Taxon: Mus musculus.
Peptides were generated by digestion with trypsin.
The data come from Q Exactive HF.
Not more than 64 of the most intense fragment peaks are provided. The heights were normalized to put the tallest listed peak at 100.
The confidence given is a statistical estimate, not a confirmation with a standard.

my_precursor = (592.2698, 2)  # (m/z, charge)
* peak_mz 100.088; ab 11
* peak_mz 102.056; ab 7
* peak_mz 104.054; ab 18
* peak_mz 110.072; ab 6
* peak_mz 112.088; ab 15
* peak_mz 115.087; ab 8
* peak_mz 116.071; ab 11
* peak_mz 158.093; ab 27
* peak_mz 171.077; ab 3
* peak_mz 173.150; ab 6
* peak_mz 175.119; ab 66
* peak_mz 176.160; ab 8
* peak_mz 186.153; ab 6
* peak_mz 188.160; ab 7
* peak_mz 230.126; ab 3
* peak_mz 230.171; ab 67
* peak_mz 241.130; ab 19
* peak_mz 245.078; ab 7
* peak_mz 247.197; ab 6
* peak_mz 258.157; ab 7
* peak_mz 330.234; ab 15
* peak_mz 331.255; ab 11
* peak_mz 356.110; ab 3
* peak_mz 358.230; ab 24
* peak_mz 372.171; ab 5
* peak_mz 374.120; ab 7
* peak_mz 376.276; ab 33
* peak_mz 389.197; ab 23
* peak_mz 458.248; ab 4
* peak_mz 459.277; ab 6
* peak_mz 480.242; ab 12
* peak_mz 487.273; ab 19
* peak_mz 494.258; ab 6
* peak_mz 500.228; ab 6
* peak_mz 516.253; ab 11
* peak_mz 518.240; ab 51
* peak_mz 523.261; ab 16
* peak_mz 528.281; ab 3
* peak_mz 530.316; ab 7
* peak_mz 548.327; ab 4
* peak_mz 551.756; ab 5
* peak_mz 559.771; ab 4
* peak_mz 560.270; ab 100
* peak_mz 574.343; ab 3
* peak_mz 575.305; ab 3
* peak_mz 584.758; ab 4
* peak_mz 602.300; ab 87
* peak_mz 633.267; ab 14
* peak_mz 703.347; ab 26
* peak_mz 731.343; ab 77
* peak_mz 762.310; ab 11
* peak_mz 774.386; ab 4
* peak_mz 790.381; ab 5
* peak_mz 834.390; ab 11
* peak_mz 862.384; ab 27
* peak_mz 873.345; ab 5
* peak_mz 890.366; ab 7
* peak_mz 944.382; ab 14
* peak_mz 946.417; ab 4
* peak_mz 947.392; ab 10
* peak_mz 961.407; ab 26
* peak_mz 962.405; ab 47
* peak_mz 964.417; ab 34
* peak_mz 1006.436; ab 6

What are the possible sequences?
{"[+229.1629]-QEDEMM[+15.9949]R": "95%"}

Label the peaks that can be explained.
102.056 = imm. E; 104.054 = imm. M; 112.088 = imm. R-NH3; 158.093 = y1-NH3; 175.119 = y1; 230.171 = cleaved tag; 258.157 = y2-CH4SO; 330.234 = a1; 356.110 = int EDE-H2O; 358.230 = b1; 374.120 = int EDE; 389.197 = y3-CH4SO; 459.277 = a2; 487.273 = b2; 518.240 = y4-CH4SO; 560.270 = precursor-CH4SO++; 602.300 = b3; 633.267 = y5-CH4SO; 703.347 = a4; 731.343 = b4; 762.310 = y6-CH4SO; 834.390 = a5; 862.384 = b5